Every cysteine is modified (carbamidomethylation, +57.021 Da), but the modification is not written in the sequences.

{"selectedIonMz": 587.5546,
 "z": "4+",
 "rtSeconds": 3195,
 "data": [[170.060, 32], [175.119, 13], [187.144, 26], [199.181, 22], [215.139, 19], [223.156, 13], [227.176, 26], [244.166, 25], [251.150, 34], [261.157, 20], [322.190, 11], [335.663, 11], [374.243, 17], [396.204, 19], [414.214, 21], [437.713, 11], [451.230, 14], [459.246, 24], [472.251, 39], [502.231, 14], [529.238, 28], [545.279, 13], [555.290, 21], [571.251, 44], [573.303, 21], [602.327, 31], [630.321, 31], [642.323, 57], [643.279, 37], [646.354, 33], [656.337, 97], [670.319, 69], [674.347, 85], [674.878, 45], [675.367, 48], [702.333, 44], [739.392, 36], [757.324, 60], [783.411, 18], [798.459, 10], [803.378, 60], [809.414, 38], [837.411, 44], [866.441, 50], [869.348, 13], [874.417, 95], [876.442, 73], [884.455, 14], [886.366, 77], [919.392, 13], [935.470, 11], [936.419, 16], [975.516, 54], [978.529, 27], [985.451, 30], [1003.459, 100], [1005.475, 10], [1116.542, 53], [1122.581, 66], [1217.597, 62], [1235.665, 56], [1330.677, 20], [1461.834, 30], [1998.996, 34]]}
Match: HLYDNNEILLFVHHNNLNK
Assignment confidence: very strong
Intensity explained: 32% | Backbone bonds with an ion: 15 of 18 | Species: Candida albicans | Measured neutral mass: 2346.189 Da
Matched peaks: 261.157 y2 +NK; 374.243 y3 +L; 602.327 y5 +NN; 739.392 y6 +H; 876.442 y7 +H; 975.516 y8 +V; 1122.581 y9 +F; 1235.665 y10 +L; 674.878 y11(2+) +L; 1461.834 y12 +I; 251.150 b2 +HL; 414.214 b3 +Y; 529.238 b4 +D; 643.279 b5 +N; 757.324 b6 +N; 886.366 b7 +E; 396.204 b3-H2O; 869.348 b7-NH3; 223.156 a2

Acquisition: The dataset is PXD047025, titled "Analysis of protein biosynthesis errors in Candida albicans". Organism: Candida albicans. Experimental condition: strain: T0; genotype: wild type; material: cells; medium: YPD; time: exponential phase (OD 1.0-1.5). The peptides come from proteins digested with trypsin. What were the spectra measured on? Q Exactive.